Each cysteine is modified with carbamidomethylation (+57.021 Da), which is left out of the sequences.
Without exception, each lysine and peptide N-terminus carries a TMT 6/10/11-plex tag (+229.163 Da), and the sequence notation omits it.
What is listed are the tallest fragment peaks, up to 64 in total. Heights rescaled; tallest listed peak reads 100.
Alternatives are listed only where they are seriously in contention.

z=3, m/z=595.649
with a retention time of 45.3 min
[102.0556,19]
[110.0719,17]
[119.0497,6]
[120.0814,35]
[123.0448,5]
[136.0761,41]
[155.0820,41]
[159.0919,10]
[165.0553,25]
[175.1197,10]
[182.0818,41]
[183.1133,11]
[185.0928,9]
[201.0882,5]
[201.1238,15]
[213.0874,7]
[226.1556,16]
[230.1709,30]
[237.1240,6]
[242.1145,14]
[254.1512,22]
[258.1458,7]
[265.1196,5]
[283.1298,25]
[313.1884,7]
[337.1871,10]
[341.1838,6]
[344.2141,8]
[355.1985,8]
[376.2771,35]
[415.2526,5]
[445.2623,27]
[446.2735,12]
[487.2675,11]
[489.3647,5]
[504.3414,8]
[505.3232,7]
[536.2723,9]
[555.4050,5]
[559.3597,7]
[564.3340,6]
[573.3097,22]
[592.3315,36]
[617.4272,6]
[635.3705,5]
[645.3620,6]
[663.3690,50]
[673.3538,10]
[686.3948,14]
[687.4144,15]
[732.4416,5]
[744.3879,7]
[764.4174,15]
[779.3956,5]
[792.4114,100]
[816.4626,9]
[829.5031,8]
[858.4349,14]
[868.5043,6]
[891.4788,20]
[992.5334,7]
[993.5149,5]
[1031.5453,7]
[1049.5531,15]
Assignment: NTFAEVTGLSPGVTY
Confidence: 99%
Other candidates: -
Modifications: only the fixed ones
Matched intensity: 66%
Bonds covered: 11 of 14
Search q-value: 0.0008
Protein: Fibronectin (FN1, P02751)
Position in protein: 959-973
Species: Homo sapiens
Cleavage: one end was not made by the enzyme
Order not fixed by the main ion series: L9-S10, P11-V13
Assignments:
102.0556 → imm. E
120.0814 → imm. F
136.0761 → imm. Y
155.0820 → internal PG
182.0818 → y(1)
183.1133 → internal VT-H2O
185.0928 → internal SP
201.0882 → internal AE
201.1238 → internal VT
230.1709 → whole tag
242.1145 → internal SPG
254.1512 → internal PGV
258.1458 → internal VTG
265.1196 → y(2)-H2O
283.1298 → y(2)
341.1838 → internal SPGV
344.2141 → b(1)
355.1985 → internal GLSP
445.2623 → b(2)
536.2723 → y(5)
564.3340 → a(3)
592.3315 → b(3)
635.3705 → a(4)
645.3620 → b(4)-H2O
663.3690 → b(4)
764.4174 → a(5)
792.4114 → b(5)
891.4788 → b(6)
992.5334 → b(7)
1031.5453 → b(8)-H2O
1049.5531 → b(8)

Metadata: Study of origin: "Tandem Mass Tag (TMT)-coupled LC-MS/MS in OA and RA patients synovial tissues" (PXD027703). In terms of species, the sample is from Homo sapiens. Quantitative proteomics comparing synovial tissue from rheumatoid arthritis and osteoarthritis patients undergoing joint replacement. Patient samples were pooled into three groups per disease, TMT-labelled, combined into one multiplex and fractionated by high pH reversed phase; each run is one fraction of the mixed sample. Experimental condition: run type: fraction series; material: synovial tissue; mixed groups: rheumatoid arthritis pools and osteoarthritis pools; extract: high pH reversed-phase peptide fraction. The digestion used trypsin. Precursors were fragmented using HCD; instrument: Q Exactive.